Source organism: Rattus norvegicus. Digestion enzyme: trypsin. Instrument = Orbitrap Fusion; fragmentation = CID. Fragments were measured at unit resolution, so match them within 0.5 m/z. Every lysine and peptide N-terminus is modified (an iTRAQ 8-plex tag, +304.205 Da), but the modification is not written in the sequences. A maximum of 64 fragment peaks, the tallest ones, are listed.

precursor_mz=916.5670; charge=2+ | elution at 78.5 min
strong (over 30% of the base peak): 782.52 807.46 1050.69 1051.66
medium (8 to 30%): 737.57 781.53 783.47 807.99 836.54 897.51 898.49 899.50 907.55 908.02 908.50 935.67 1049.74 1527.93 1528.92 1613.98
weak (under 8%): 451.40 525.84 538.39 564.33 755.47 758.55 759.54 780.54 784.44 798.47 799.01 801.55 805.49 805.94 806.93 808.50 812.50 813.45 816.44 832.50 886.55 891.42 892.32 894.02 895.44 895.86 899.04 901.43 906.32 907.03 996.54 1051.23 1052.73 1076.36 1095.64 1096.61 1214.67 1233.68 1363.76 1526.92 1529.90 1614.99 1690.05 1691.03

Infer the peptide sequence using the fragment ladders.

The 2+ precursor at m/z 916.5670 corresponds to a neutral mass of 1831.119 Da.

y-ion series, C-terminus onward, starting at 19.018 (water plus a proton):
y1 451.40: +432.38 = K(+304.21)
y2 538.39: +86.99 = S
y4 782.52: +244.13 = a mass that would fit D + E, or F + P, or L/I + M, or M(+15.99) + P
y5 897.51: +114.99 = D
y6 996.54: +99.03 = V
y7 1095.64: +99.10 = V
From: last y ion; to: whole peptide (MH+); difference: 736.49 = K(+304.21) with the terminal +304.21

Reading from the N-terminal end, the b series starts at a proton (1.007):
b1 737.57: +736.56 = K(+304.21) with the terminal +304.21
b2 836.54: +98.97 = V
b3 935.67: +99.13 = V
b4 1050.69: +115.02 = D

Result: KVVD<gap 244.13>SK, incomplete where a mass is shown.

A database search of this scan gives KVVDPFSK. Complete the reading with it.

244.13 = PF (calculated 244.121)
Peptide mass: 1831.134 Da (calculated).

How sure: 98%
Ions assigned: 782.52 -> y4, 1050.69 -> b4, 783.47 -> y4 iso1, 737.57 -> b1, 907.55 -> precursor-H2O 2+, 897.51 -> y5, 836.54 -> b2, 935.67 -> b3, 1095.64 -> y7, 996.54 -> y6, 451.40 -> y1, 1363.76 -> b7-H2O, 538.39 -> y2